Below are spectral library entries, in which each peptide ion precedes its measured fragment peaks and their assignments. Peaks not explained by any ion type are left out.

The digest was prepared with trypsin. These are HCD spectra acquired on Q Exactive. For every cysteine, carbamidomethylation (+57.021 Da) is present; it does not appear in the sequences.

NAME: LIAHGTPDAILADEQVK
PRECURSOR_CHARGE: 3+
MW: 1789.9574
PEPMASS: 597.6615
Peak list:
876.4560 100 = b9
689.3452 98 = y6
802.4294 73 = y7
129.1021 51 = y1-H2O
618.3087 46 = y5
989.5380 44 = b10
593.3412 40 = b6
805.4203 36 = b8
503.2782 24 = y4
157.1336 22 = int. IA-CO
147.1123 20 = y1
444.1713 20 = int. ADEQ
258.1092 19 = int. EQ
373.1344 17 = int. DEQ
848.4611 17 = a9
199.1793 16 = a2
110.0715 15 = imm H
435.2697 14 = b4
858.4358 14 = b9-H2O
246.1809 14 = y2
185.1279 13 = int. IA
485.2689 11 = y4-H2O
130.0863 11 = y1-NH3
187.0710 10 = int. DA
245.0759 10 = int. DE
213.0862 10 = int. PD
240.0975 10 = int. EQ-H2O
438.7318 9 = b9++
300.1544 9 = int. DAI
357.2129 8 = y3-NH3
374.2386 8 = y3
356.2275 8 = y3-H2O
227.1762 8 = b2
492.2933 7 = b5
Conf.: 99%

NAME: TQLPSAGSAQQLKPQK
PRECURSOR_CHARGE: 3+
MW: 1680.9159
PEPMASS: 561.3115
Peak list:
230.1130 100 = b2
212.1025 79 = b2-H2O
372.2241 33 = y3
670.3685 29 = y13++
129.1022 18 = y1-H2O
147.1129 10 = y1
500.3159 9 = y4
343.1967 8 = b3
238.1183 8 = int. PSA-H2O
1084.6056 7 = y10
621.8421 6 = y12++
1242.6792 6 = y12
130.0864 6 = y1-NH3
726.9087 5 = y14++
578.3270 5 = y11++
202.1181 5 = a2
447.2474 5 = y13+++
256.1298 4 = int. PSA
Conf.: 99%

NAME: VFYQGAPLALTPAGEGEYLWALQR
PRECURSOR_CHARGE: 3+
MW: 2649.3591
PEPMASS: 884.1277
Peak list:
1489.7491 100 = y13
673.3753 74 = y5
949.5223 60 = y7
120.0809 53 = imm F
786.4614 45 = y6
1135.5903 44 = y9
136.0755 43 = imm Y
175.1185 43 = y1
487.2963 42 = y4
211.1436 40 = int. PL
745.3698 39 = y13++
169.0965 37 = int. AP
1321.6481 34 = y11
282.1811 32 = int. APL
183.1488 31 = int. PL-CO
1078.5548 30 = y8
141.1019 30 = int. AP-CO
303.1769 27 = y2
247.1435 27 = b2
666.3230 26 = b6
416.2599 24 = y3
226.1179 23 = int. GAP
947.4894 23 = b9
219.1483 23 = a2
541.2231 23 = int. PAGEGE
355.1604 20 = int. PAGE
1060.5560 17 = y8-H2O
159.0910 16 = imm W
395.2620 14 = int. PLAL
Conf.: 99%